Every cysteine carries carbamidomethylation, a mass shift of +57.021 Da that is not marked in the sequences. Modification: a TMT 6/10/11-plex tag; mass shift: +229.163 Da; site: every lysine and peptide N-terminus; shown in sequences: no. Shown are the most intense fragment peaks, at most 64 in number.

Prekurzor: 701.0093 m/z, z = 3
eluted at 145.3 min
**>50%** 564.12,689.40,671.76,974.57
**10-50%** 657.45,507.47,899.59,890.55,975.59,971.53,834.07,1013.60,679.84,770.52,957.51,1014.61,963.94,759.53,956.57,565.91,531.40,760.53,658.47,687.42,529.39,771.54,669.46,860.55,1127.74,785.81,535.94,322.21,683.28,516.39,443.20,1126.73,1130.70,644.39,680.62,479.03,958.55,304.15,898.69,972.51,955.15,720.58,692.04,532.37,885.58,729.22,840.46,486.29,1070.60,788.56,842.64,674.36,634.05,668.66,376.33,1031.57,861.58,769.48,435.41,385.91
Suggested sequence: GEISATQDVMM[Oxidation]EEIFR
How sure: 90%
Other contenders: GEISATQDVM[Oxidation]MEEIFR (10%)
Monoisotopic mass: 2100.0070 Da
Explained intensity: 44%
Species: Homo sapiens
Precursor neutral mass: 2100.006 Da
Residues whose order the peaks leave open: G1-I3, S4-A5, Q7-D8, M11-E12
Peaks accounted for (first sequence): 304.15 = y2-H2O; 322.21 = y2; 435.41 = y3; 486.29 = y7^2; 507.47 = b8-H2O^2; 516.39 = b8^2; 529.39 = b3; 535.94 = y8^2; 564.12 = y4; 565.91 = b9^2; 657.45 = y10^2; 669.46 = b5-H2O; 687.42 = b5; 769.48 = b12^2; 770.52 = b6-H2O; 771.54 = b6-H2O iso1; 788.56 = b6; 834.07 = b13^2; 840.46 = y6; 890.55 = b14^2; 955.15 = b15-H2O^2; 963.94 = b15^2; 971.53 = y7; 972.51 = y7 iso1; 1031.57 = b8; 1070.60 = y8; 1130.70 = b9

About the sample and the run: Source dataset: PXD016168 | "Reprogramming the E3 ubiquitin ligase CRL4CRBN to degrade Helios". Derived from Homo sapiens. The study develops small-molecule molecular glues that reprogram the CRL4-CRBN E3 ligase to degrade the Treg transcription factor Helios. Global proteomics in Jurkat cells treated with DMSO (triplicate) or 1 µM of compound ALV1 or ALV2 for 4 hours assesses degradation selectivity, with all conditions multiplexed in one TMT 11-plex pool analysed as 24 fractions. Enzymatic digestion was performed using trypsin. Precursors were fragmented using CID; instrument: Orbitrap Fusion Lumos. Expect fragment mass errors of up to 0.5 m/z.